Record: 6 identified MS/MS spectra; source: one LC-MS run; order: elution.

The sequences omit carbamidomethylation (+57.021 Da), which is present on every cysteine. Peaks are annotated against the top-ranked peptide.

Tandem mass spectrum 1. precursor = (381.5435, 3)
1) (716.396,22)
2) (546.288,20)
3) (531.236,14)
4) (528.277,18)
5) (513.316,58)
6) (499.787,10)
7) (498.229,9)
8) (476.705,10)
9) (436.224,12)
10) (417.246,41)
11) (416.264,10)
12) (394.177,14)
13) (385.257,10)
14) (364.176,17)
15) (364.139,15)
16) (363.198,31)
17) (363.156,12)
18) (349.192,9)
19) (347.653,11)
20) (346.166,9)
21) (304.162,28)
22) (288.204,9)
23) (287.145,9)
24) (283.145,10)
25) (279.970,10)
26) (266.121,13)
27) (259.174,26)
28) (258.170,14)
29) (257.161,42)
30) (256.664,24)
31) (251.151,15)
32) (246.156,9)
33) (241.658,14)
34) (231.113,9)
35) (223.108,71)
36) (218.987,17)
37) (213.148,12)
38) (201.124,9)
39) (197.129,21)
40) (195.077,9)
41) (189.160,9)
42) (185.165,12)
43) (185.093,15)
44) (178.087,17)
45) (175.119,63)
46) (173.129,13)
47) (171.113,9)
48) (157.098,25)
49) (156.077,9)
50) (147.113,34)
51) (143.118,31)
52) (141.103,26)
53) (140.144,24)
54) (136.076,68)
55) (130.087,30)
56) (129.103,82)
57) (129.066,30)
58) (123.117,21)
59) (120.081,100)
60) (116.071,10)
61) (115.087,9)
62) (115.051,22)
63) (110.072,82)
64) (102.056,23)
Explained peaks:
175.119 → y(1) +R
304.162 → y(2) +E
417.246 → y(3) +L
546.288 → y(4) +E
716.396 → y(6) +GL
185.093 → b(2) +SP
528.277 → y(4)-H2O
157.098 → a(2)
102.056 → E immonium
Ranking:
* SPK(+114.04)GLELER (near certain)

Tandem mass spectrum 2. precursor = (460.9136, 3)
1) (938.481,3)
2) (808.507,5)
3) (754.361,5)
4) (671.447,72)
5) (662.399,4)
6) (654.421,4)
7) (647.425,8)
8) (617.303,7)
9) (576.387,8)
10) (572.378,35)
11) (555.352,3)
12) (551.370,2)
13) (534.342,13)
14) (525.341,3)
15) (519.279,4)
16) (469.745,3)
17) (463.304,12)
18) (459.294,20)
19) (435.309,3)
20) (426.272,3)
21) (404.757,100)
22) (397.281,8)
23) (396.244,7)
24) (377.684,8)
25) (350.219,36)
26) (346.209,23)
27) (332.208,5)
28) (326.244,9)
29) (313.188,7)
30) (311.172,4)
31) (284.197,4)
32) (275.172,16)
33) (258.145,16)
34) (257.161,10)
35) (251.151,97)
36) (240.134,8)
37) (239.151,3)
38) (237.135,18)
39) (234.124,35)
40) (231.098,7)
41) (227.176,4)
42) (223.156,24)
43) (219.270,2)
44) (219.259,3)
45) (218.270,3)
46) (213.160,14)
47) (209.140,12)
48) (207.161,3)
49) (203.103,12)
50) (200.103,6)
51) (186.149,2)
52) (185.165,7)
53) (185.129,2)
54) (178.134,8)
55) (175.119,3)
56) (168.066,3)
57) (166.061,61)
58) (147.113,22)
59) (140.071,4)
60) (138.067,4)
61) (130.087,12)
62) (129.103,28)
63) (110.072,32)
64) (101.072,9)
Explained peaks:
175.119 → y(1) +R
617.303 → y(5)
754.361 → y(6) +H
377.684 → y(6) 2+
938.481 → y(8) +AL
469.745 → y(8) 2+
519.279 → y(9) 2+ +V
231.098 → b(2) +TE
203.103 → a(2)
101.072 → Q immonium
110.072 → H immonium
Ranking:
* TEIVALHAQQDR (very likely)
Further peaks fit a co-eluting peptide: IHVILAQK [z=2] - y(1) 147.113, b(2) 251.151, y(2) 275.172, y(3) 346.209, b(3) 350.219, y(4) 459.294, b(4) 463.304, y(5) 572.378, b(5) 576.387, b(6) 647.425, y(6) 671.447, y(7) 808.507

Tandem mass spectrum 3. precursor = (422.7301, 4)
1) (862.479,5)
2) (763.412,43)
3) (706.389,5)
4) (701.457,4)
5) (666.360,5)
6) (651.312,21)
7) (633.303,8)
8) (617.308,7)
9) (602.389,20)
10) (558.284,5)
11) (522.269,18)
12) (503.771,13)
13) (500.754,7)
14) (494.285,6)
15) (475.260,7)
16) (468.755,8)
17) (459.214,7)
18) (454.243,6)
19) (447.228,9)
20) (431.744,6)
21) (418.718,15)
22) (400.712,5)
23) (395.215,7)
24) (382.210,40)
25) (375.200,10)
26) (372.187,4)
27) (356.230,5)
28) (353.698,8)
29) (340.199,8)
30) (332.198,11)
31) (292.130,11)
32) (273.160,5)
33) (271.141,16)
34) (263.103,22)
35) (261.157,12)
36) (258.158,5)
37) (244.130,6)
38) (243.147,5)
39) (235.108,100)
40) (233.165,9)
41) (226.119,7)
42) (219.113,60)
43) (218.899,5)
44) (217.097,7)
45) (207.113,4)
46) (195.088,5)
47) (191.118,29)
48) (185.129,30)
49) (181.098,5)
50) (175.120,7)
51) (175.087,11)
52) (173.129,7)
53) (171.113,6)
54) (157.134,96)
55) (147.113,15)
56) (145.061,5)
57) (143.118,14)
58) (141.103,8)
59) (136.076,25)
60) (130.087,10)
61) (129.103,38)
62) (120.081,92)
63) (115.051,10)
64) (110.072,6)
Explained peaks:
175.120 → y(1) +R
459.214 → y(3) +HM(+15.99)
558.284 → y(4) +V
400.712 → y(5) 2+ +K(+114.04)
500.754 → y(7) 2+ +AE
185.129 → b(2) +LA
258.158 → y(2)-CH4SO
395.215 → y(3)-CH4SO
494.285 → y(4)-CH4SO
468.755 → y(7)-CH4SO 2+
157.134 → a(2)
110.072 → H immonium
136.076 → Y immonium
Ranking:
* LAYQVLAEK(+114.04)VHM(+15.99)R (near certain)

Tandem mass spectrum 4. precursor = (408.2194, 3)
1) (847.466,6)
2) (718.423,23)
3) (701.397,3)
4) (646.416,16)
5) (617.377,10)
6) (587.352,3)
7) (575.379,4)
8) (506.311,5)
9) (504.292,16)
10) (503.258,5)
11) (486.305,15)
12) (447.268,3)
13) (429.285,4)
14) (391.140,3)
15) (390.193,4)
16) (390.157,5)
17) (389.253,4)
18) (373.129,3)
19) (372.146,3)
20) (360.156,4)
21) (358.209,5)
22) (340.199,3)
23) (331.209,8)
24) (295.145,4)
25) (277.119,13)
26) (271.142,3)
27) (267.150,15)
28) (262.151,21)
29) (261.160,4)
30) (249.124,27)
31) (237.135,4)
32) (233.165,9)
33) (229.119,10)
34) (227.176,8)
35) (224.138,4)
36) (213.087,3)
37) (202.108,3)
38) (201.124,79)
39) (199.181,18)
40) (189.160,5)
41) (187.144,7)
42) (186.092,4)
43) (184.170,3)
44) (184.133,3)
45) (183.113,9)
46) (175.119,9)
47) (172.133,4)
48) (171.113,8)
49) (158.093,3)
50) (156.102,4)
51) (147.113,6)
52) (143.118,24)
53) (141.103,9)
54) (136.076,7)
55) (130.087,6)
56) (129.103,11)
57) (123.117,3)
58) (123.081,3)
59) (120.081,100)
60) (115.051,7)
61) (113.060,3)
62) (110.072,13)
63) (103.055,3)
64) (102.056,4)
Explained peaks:
175.119 → y(1) +R
262.151 → y(2) +S
504.292 → y(3) +K(+114.04)
617.377 → y(4) +L
718.423 → y(5) +T
847.466 → y(6) +E
229.119 → b(2) +DL
158.093 → y(1)-NH3
701.397 → y(5)-NH3
201.124 → a(2)
233.165 → int. LF-CO
249.124 → int. FE-CO
261.160 → int. LF
277.119 → int. FE
102.056 → E immonium
120.081 → F immonium
Ranking:
* DLFETLK(+114.04)SR (near certain)

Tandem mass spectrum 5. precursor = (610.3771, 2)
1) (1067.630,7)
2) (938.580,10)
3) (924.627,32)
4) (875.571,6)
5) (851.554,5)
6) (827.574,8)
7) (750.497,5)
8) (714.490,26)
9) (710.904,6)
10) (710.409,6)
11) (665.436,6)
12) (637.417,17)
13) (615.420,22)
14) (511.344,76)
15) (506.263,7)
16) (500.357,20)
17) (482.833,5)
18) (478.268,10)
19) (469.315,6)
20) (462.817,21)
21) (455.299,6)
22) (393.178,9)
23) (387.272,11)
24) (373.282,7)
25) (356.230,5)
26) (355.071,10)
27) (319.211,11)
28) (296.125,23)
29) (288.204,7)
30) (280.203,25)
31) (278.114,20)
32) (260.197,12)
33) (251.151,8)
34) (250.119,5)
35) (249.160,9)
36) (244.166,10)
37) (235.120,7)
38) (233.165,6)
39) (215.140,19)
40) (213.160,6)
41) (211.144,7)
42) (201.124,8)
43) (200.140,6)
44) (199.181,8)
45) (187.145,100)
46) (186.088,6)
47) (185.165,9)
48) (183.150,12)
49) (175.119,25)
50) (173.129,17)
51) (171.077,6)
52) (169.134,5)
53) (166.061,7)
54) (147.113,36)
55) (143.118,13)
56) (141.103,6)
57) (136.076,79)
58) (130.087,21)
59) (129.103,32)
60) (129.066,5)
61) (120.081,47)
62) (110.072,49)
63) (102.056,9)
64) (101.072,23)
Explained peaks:
147.113 → y(1) +K
260.197 → y(2) +L
373.282 → y(3) +I
615.420 → y(4) +K(+114.04)
714.490 → y(5) +V
827.574 → y(6) +I
924.627 → y(7) +P
462.817 → y(7) 2+
511.344 → y(8) 2+ +P
296.125 → b(3) +(-17.03)-QSP
393.178 → b(4) +P
506.263 → b(5) +I
129.103 → y(1)-H2O
130.087 → y(1)-NH3
278.114 → b(3)-H2O
171.077 → a(2)
478.268 → a(5)
455.299 → int. IVK(+114.04)
469.315 → int. K(+114.04)IL
665.436 → int. PIVK(+114.04)I
101.072 → Q immonium
Ranking:
* (-17.03)-QSPPIVK(+114.04)ILK (near certain)

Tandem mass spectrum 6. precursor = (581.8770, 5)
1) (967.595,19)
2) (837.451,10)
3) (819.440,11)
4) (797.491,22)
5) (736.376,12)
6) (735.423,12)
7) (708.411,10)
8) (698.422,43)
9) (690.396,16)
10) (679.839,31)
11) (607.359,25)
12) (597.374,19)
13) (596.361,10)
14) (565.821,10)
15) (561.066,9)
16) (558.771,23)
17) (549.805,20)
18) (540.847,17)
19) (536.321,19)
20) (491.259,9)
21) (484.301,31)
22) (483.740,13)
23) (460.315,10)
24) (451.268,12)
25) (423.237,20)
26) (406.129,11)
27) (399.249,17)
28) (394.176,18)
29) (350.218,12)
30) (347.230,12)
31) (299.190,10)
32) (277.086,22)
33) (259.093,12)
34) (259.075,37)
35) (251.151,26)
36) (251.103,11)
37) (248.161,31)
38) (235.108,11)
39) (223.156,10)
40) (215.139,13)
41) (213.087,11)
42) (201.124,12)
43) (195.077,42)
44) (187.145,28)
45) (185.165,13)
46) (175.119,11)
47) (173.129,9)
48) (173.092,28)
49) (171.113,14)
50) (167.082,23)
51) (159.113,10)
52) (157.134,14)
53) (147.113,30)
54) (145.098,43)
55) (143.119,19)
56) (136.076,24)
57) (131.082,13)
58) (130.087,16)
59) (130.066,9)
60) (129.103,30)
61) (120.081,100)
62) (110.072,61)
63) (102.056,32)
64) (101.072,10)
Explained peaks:
147.113 → y(1) +K
394.176 → y(3) +CS
558.771 → y(9) 2+
679.839 → y(10) 2+ +K(+114.04)
736.376 → y(11) 2+ +L
491.259 → y(11) 3+
277.086 → b(2) +EM(+15.99)
129.103 → y(1)-H2O
130.087 → y(1)-NH3
213.087 → b(2)-CH4SO
259.075 → b(2)-H2O
102.056 → a(1)
350.218 → int. IVH
101.072 → Q immonium
110.072 → H immonium
120.081 → F immonium
Ranking:
* EM(+15.99)IVHSVDDFSSALK(+114.04)ALQCHICSK (very likely)
Further peaks fit a co-eluting peptide: TALHLATEM(+15.99)EELGLVTHLVTK [z=4] - b(2) 173.092, y(2) 248.161, y(3) 347.230, b(4) 423.237, y(4) 460.315, b(5) 536.321, y(5) 597.374, b(6) 607.359, y(6) 698.422, b(7) 708.411, y(7) 797.491, b(8) 837.451, y(9) 967.595

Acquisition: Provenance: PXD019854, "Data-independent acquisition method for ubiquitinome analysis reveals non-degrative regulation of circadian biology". Taxon: Homo sapiens. Conditions of this sample: strain: U2OS; material: cells; treatment: MG132 (proteasome inhibitor); dose: 10 µM; time: 4 h; medium: DMEM with 10% fetal bovine serum; extract: diGly (K-ε-GG) antibody enrichment; fraction: pool P2. The enzyme used for digestion was trypsin. Recorded with HCD fragmentation (instrument: Q Exactive).